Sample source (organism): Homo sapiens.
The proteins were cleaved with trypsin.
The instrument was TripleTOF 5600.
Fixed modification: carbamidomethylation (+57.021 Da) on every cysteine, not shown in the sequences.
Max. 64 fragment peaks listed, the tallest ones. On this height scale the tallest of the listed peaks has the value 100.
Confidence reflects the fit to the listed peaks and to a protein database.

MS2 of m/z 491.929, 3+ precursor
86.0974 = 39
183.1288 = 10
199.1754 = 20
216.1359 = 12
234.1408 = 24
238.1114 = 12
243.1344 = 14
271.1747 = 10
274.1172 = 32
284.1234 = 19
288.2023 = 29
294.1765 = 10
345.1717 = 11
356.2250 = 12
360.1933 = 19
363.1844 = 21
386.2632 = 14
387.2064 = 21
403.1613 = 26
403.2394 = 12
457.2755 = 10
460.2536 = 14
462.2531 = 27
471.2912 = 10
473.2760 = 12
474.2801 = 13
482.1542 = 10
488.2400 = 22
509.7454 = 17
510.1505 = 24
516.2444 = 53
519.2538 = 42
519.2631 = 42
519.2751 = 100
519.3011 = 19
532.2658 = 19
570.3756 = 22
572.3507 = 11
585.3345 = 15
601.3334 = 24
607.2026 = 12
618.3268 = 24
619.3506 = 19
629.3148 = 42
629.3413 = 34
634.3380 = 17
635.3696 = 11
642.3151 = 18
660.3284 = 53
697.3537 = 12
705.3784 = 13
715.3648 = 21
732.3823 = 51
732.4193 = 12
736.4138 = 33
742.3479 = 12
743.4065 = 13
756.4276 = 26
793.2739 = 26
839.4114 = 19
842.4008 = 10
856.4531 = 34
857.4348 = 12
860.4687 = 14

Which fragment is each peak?
234.1408 is y2+ +SK, 363.1844 is y3+ +E, 462.2531 is y4+ +V, 519.2751 is y5+ +G, 732.3823 is y7+ +NV, 274.1172 is b2+ +LC, 387.2064 is b3+ +L, 516.2444 is b4+ +E, 856.4531 is b7+ +LLN, 216.1359 is y2-H2O+, 345.1717 is y3-H2O+, 715.3648 is y7-NH3+, 839.4114 is b7-NH3+, 403.1613 is int. CLE, 86.0974 is immonium L/I

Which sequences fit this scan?
LCLELLNVGVESK, probability 99%